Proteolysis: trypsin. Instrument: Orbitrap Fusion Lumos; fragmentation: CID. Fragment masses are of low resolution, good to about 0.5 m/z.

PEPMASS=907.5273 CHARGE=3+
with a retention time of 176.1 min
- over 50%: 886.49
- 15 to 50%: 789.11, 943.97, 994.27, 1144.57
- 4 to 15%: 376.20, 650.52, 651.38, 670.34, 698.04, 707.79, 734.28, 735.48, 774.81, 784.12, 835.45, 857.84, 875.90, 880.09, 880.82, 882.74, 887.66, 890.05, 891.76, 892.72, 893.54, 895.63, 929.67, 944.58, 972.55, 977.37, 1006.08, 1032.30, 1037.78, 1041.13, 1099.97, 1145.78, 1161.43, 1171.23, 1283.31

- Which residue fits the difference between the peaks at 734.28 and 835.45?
  Gap 101.17: threonine (T), residue mass 101.05.

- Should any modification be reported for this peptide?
  Yes, the peptide has a TMT 6/10/11-plex tag on the N-terminus, a TMT 6/10/11-plex tag on K4, oxidation on M17 and a TMT 6/10/11-plex tag on K18.

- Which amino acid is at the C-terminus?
  K, that is, lysine.

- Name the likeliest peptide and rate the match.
  (tmt)-GIQK(tmt)FPGINYPVLTPNM(ox)K(tmt) (confident, 99%)

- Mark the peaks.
  376.20 y1, 650.52 b8++, 707.79 b9++, 734.28 y4, 774.81 y16+++, 789.11 b10++, 835.45 y5, 943.97 b13++, 994.27 b14++, 1144.57 y8

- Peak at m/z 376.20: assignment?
  m/z 376.20 = y1; the last residue (K), charge 1+.